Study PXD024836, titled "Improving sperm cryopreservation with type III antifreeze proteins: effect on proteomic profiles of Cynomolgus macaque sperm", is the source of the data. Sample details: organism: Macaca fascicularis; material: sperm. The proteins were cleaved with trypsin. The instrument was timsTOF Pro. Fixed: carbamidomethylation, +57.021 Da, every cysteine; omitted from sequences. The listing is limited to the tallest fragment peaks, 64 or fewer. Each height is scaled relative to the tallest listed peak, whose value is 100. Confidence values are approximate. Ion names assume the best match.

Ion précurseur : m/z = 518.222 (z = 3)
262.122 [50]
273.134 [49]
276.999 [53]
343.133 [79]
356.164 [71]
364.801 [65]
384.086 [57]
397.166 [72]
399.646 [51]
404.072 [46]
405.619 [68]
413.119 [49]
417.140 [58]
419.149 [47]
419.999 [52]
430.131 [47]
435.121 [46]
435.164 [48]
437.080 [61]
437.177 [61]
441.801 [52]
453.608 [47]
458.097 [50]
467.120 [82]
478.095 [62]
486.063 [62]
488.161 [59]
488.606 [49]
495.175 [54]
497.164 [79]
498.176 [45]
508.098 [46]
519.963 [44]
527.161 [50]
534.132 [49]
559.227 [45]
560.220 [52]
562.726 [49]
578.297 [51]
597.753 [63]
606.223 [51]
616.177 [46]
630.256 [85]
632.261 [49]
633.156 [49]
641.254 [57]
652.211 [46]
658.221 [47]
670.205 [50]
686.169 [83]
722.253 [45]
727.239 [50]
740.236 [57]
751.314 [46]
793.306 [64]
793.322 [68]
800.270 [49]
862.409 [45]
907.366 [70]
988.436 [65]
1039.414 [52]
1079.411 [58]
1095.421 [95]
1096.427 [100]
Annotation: 559.23 = y4, 630.26 = y5, 793.32 = y6, 397.17 = y6^2+, 907.37 = y7, 1095.42 = y9, 597.75 = y10^2+, 1096.43 = y9 isotope
Suggested sequence: VVCVGMNYADHCK (prob. 0.90)
Monoisotopic mass: 1551.6632 Da | Backbone bonds with an ion: 6 of 12 | Neutral mass: 1551.644 Da